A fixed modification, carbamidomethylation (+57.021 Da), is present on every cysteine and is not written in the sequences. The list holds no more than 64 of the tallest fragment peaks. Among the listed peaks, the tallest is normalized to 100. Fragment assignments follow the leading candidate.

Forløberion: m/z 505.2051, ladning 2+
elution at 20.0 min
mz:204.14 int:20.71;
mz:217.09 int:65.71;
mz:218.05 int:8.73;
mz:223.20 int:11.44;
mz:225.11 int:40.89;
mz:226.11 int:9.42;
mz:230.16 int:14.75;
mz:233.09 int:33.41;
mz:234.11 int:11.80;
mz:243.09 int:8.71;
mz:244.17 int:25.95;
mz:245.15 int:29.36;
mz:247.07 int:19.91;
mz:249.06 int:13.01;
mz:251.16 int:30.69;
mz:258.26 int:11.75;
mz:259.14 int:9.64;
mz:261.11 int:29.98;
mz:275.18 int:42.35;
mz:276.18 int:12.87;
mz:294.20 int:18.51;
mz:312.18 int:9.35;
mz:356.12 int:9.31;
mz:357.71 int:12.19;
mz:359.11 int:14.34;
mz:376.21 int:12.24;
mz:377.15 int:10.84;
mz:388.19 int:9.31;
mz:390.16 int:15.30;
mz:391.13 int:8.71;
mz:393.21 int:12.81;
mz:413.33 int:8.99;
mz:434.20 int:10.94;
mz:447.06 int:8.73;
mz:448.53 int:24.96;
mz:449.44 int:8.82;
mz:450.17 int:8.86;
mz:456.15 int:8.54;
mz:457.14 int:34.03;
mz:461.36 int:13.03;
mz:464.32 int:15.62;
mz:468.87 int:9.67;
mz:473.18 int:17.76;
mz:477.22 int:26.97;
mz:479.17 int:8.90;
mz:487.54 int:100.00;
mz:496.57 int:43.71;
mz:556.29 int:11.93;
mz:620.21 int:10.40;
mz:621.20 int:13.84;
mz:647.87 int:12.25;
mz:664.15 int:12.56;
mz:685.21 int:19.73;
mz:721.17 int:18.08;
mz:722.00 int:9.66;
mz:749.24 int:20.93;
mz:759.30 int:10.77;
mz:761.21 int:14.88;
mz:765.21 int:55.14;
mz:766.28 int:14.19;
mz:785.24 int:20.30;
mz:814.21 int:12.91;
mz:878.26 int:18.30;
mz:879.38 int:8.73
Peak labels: y2 +M(ox)K 294.20 | y3 +Y 457.14 | y4 +Y 620.21 | y5 +E 749.24 | y6 +E 878.26 | b2 +ME 261.11 | b3 +E 390.16 | b2-H2O 243.09 | a2 233.09 | p-H2O++ 496.57 | y6 isotope 879.38
Possible peptides:
1. MEEYYM(ox)K (0.90)
Modifications: oxidation on M6 | Molecular formula: C44H64N8O15S2 | Theoretical neutral mass: 1008.3933 Da | Mass error: +2.4 ppm | Explained intensity: 20% | Bonds covered: 5 of 6 | From protein: Riboflavin biosynthesis protein RibD (ribD, P17618) | Location: 1-7 | Organism: Bacillus subtilis

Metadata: Derived from Bacillus subtilis subsp. subtilis NCIB 3610 = ATCC 6051 = DSM 10. Recorded for this sample: strain: NCIB 3610; material: pellicle biofilm cells; time: 32 h. Proteolysis was carried out with trypsin. The data were collected using HCD fragmentation. Fragment masses are of low resolution, good to about 0.5 m/z.